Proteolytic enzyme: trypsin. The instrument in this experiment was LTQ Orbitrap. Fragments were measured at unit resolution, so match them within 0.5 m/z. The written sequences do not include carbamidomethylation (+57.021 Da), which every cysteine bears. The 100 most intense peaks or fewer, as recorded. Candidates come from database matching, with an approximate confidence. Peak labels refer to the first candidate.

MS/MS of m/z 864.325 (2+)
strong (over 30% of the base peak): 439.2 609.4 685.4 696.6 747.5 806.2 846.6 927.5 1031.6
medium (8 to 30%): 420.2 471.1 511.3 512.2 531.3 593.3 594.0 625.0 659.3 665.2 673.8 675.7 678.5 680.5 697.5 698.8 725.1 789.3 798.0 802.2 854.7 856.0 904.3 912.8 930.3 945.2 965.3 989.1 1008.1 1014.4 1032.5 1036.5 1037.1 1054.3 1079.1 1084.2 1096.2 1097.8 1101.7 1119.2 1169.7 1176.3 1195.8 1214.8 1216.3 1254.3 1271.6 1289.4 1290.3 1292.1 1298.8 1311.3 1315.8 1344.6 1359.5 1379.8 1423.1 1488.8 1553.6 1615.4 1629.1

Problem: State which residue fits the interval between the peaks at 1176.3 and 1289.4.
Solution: The distance between the peaks is 113.1, which fits the residue mass of leucine or isoleucine (L/I), 113.1.

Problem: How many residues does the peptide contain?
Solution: 15 residues in total.

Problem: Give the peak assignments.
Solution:
1031.6 y9+
439.2 y3+
685.4 y7-H3PO4+
609.4 y5+
696.6 y6+
1271.6 b12-H2O+
1289.4 b12+
930.3 y8+
511.3 y5-H3PO4+
945.2 b8+
1553.6 b14+
1290.3 b12+ iso1
1176.3 b11+
697.5 y6+ iso1
1032.5 y9+ iso1
1014.4 b9-H2O+ or y9-NH3+
698.8 y12++

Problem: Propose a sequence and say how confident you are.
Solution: DSESDYTM[Oxidation]SSGLS[Phospho]PR
Confidence in the match: 0.99
Next best: -